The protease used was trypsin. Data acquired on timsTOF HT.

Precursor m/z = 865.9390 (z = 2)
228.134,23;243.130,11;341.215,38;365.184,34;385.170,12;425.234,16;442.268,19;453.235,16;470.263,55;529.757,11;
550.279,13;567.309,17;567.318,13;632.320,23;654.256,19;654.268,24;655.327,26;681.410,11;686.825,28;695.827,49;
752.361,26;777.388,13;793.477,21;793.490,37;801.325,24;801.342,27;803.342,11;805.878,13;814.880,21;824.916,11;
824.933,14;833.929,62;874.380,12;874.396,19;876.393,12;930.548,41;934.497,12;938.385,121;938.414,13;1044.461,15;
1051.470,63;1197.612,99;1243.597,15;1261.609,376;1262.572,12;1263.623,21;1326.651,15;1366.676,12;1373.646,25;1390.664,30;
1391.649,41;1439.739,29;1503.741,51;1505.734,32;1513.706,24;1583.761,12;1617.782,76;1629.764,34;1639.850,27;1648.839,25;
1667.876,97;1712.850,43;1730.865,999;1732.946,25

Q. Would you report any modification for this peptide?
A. Yes, specifically carbamidomethylation on C10 and oxidation on M12.

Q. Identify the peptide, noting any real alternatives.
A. {"LNIEPLLHFC[+57.0215]EM[+15.9949]AK": "99%"}

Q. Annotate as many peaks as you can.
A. 1730.865 (parent), 1261.609 (y10), 938.385 (y7), 1197.612 (y10-CH4SO), 1617.782 (y13), 1051.470 (y8), 833.929 (parent-CH4SO^2+), 470.263 (b4), 1503.741 (y12), 695.827 (y11^2+), 930.548 (b8), 341.215 (b3), 365.184 (y3), 1390.664 (y11), 1439.739 (y12-CH4SO), 686.825 (y11-H2O^2+), 752.361 (y12^2+), 1373.646 (y11-NH3), 1513.706 (b12), 801.325 (y6), 228.134 (b2), 793.477 (b7), 654.256 (y5), 442.268 (a4), 453.235 (b4-NH3), 1326.651 (y11-CH4SO), 1243.597 (y10-H2O), 567.318 (b5), 550.279 (b5-NH3), 1366.676 (b11)

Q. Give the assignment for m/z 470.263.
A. Peak at m/z 470.263, assigned b4: the first 4 residues (LNIE), charge 1+.

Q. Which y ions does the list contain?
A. y3, y5, y6, y7, y8, y10, y11, y12 and y13.

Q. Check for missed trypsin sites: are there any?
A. The peptide contains none.